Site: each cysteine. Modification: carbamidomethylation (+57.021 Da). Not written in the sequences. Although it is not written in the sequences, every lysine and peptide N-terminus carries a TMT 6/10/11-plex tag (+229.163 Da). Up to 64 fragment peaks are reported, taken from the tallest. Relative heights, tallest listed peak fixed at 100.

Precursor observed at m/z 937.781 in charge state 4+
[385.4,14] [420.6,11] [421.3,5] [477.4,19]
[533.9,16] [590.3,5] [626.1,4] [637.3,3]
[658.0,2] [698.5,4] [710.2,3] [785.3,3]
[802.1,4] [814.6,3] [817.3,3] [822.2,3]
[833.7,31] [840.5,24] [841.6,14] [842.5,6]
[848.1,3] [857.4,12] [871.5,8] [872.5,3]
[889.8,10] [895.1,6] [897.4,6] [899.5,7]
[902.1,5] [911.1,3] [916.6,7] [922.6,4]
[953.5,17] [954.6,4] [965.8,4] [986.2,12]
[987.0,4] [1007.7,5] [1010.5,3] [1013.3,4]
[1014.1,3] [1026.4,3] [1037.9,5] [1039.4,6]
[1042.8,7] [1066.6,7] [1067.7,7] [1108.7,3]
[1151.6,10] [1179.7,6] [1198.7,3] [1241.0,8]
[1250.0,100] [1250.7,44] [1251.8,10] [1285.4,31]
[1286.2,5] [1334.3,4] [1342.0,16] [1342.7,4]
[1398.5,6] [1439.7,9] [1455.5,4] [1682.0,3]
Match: GPVTNAAILLAPVSMLSSDFRPSLPLPHFNK, highly likely, 90%
Modifications: only the fixed ones; Molecular formula: C167[13C]8H281N41[15N]2O45S; Calculated mass: 3747.0952 Da; From protein: WD repeat-containing protein 18 (WDR18, Q9BV38)
Interpreted peaks: 1250.0 -> y20^2, 833.7 -> y20^3, 1285.4 -> y21^2, 840.5 -> b7, 477.4 -> b8^2, 953.5 -> b8, 1342.0 -> y22^2, 533.9 -> b9^2, 385.4 -> b6^2, 841.6 -> b7+i, 986.2 -> y15^2, 857.4 -> y21^3, 1151.6 -> y18^2, 889.8 -> b16^2, 1439.7 -> b26^2, 871.5 -> y5, 1066.6 -> b9, 1179.7 -> b10, 954.6 -> b8+i, 1334.3 -> b24^2, 698.5 -> b5, 637.3 -> y3, 1682.0 -> y12, 872.5 -> y5+i

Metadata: Biological source: Homo sapiens. Sample conditions: fraction: 18. Proteolysis: trypsin. Fragmentation was carried out by CID, with Orbitrap Fusion Lumos as the instrument. Fragment tolerance: 0.5 m/z.